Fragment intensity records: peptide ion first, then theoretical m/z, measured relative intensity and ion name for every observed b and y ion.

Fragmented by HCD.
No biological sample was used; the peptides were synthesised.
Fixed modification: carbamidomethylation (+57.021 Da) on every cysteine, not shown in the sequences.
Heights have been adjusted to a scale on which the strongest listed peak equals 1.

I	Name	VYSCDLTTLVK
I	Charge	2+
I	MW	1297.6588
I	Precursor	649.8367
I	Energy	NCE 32
(147.113,0.150) y1
(246.181,0.110) y2
(263.139,0.330) b2
(350.171,0.050) b3
(359.265,0.090) y3
(460.313,0.160) y4
(475.255,0.070) y8++
(518.771,0.020) y9++
(561.361,0.190) y5
(600.302,0.030) y10++
(625.229,0.030) b5
(674.445,0.160) y6
(789.472,0.270) y7
(949.502,0.250) y8
(1036.534,1.000) y9
(1199.598,0.130) y10
END

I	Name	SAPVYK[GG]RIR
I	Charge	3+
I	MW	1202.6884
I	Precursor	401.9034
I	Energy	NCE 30
(159.076,0.090) b2
(175.119,0.060) y1
(288.203,0.010) y2
(343.725,0.010) y4++
(425.256,0.280) y5++
(474.791,0.350) y6++
(515.296,0.040) b8++
(523.317,1.000) y7++
(558.835,0.010) y8++
(849.505,0.010) y5
END

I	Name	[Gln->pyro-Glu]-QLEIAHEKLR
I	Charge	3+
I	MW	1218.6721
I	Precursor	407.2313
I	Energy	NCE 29
(175.119,0.080) y1
(225.123,0.170) b2
(273.174,0.010) y4++
(288.203,0.050) y2
(341.703,0.630) y5++
(354.166,0.090) b3
(377.222,1.000) y6++
(416.298,0.120) y3
(433.764,0.560) y7++
(498.285,0.520) y8++
(545.341,0.330) y4
(554.827,0.010) y9++
(682.399,0.130) y5
(753.437,0.120) y6
END

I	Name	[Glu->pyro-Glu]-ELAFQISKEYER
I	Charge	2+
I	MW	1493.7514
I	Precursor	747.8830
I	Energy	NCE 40
(175.119,0.880) y1
(225.123,0.090) b2
(296.160,0.410) b3
(304.162,0.140) y2
(406.201,0.060) y6++
(443.229,0.290) b4
(462.743,0.020) y7++
(467.225,0.470) y3
(526.772,0.010) y8++
(571.287,0.040) b5
(596.267,0.290) y4
(600.306,0.020) y9++
(684.372,0.010) b6
(724.362,0.210) y5
(811.394,1.000) y6
(924.479,0.600) y7
(1052.537,0.300) y8
(1199.605,0.090) y9
(1270.643,0.020) y10
END

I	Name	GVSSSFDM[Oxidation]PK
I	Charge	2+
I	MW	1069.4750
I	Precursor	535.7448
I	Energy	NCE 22
(147.113,0.030) y1
(157.097,0.500) b2
(244.129,0.190) b3
(244.166,0.100) y2
(331.161,0.040) b4
(370.668,0.020) y6++
(391.201,0.050) y3
(414.184,0.030) y7++
(418.193,0.040) b5
(457.700,0.400) y8++
(506.228,0.100) y4
(507.234,0.050) y9++
(653.296,0.250) y5
(680.289,0.010) b7
(740.328,0.400) y6
(827.360,0.320) y7
(914.392,1.000) y8
END

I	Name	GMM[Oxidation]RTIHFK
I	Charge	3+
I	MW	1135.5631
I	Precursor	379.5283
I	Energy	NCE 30
(147.113,0.667) y1
(189.069,0.167) b2
(216.124,0.167) y3++
(294.181,1.000) y2
(323.190,0.136) y5++
(401.240,0.121) y6++
(422.202,0.076) b7++
(431.240,0.470) y3
(474.758,0.727) y7++
(492.206,0.045) b4
(540.278,0.136) y8++
(544.324,0.061) y4
(593.253,0.121) b5
(645.372,0.076) y5
(706.337,0.076) b6
END

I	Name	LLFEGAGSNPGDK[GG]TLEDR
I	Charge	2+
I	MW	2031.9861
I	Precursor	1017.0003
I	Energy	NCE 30
(175.119,0.160) y1
(227.175,0.320) b2
(290.146,0.130) y2
(374.244,0.090) b3
(419.188,0.120) y3
(503.286,0.060) b4
(532.273,0.080) y4
(560.308,0.020) b5
(572.783,0.140) y9++
(629.805,0.020) y10++
(631.345,0.050) b6
(633.320,0.150) y5
(688.366,0.030) b7
(701.831,0.030) y12++
(737.350,0.030) y13++
(765.861,0.110) y14++
(775.398,0.030) b8
(830.382,0.070) y15++
(872.431,0.020) b16++
(875.458,0.260) y6
(889.441,0.070) b9
(903.916,0.150) y16++
(960.458,0.040) y17++
(990.485,0.070) y7
(1047.506,0.120) y8
(1144.559,1.000) y9
(1258.602,0.190) y10
(1345.634,0.140) y11
(1402.656,0.310) y12
(1473.693,0.090) y13
(1530.714,0.200) y14
(1659.757,0.060) y15
(1806.825,0.030) y16
END

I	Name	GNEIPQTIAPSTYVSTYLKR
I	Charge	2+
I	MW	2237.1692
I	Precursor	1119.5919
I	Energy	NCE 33
(172.072,0.200) b2
(175.119,0.060) y1
(301.114,0.730) b3
(303.214,0.010) y2
(414.198,0.080) b4
(416.298,0.030) y3
(579.361,0.010) y4
(657.856,0.050) y11++
(680.409,0.010) y5
(693.375,0.030) y12++
(740.357,0.050) b7
(767.441,0.080) y6
(800.441,0.010) y14++
(853.441,0.040) b8
(866.509,0.050) y7
(912.996,0.450) y16++
(924.479,0.020) b9
(969.538,0.010) y17++
(1029.573,0.050) y8
(1130.620,0.030) y9
(1217.652,0.040) y10
(1314.705,1.000) y11
(1385.742,0.620) y12
(1498.826,0.130) y13
(1599.874,0.100) y14
(1824.985,0.140) y16
END

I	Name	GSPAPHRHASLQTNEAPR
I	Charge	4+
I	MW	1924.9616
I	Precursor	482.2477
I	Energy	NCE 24
(136.589,0.048) y2++
(145.061,0.428) b2
(175.119,0.119) y1
(272.172,1.000) y2
(313.151,0.024) b4
(343.209,0.762) y3
(344.175,0.048) y6++
(408.542,0.048) y11+++
(413.883,0.143) b12+++
(447.565,0.024) b13+++
(460.576,0.024) y12+++
(472.251,0.857) y4
(528.594,0.119) b15+++
(538.613,0.095) y14+++
(556.291,0.190) b11++
(586.294,0.405) y5
(594.643,0.357) y16+++
(620.321,0.905) b12++
(670.845,0.357) b13++
(687.342,0.262) y6
(727.866,0.286) b14++
(792.387,0.119) b15++
END

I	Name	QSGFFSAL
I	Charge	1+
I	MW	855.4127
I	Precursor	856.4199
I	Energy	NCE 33
(132.102,0.091) y1
(203.139,0.455) y2
(216.098,0.879) b2
(273.119,1.000) b3
(290.171,0.151) y3
(420.188,0.970) b4
(437.239,0.182) y4
(567.256,0.303) b5
(654.288,0.151) b6
(725.325,0.242) b7
END

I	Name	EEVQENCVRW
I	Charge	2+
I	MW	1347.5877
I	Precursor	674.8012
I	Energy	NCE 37
(205.097,0.080) y1
(259.092,0.750) b2
(358.161,0.050) b3
(361.198,0.440) y2
(460.267,0.170) y3
(486.219,0.010) b4
(496.224,0.020) y7++
(620.297,0.270) y4
(734.340,0.760) y5
(863.383,1.000) y6
(991.441,0.910) y7
(1090.510,0.390) y8
(1219.552,0.030) y9
END

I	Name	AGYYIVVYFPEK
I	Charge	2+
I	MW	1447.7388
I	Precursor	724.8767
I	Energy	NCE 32
(129.066,0.020) b2
(147.113,0.060) y1
(276.155,0.050) y2
(292.129,0.490) b3
(373.208,1.000) y3
(455.193,0.200) b4
(520.277,0.370) y4
(568.277,0.070) b5
(667.345,0.040) b6
(683.340,0.240) y5
(766.413,0.010) b7
(782.408,0.340) y6
(881.477,0.600) y7
(994.561,0.290) y8
(1157.624,0.140) y9
END

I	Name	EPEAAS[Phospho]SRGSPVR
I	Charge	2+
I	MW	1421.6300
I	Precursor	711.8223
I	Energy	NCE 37
(175.119,1.000) y1
(227.103,0.150) b2
(356.145,0.040) b3
(371.240,0.170) y3
(379.717,0.400) y7++
(458.272,0.080) y4
(515.294,0.300) y5
(758.427,0.070) y7
END

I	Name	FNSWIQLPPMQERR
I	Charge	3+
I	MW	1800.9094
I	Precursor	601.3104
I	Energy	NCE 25
(166.114,0.010) y2++
(175.119,0.050) y1
(262.119,0.240) b2
(349.151,0.100) b3
(457.237,0.330) y7++
(513.779,0.160) y8++
(577.809,0.550) y9++
(634.351,0.820) y10++
(727.390,0.320) y11++
(770.906,1.000) y12++
(816.414,0.060) y6
(827.928,0.220) y13++
(913.467,0.050) y7
END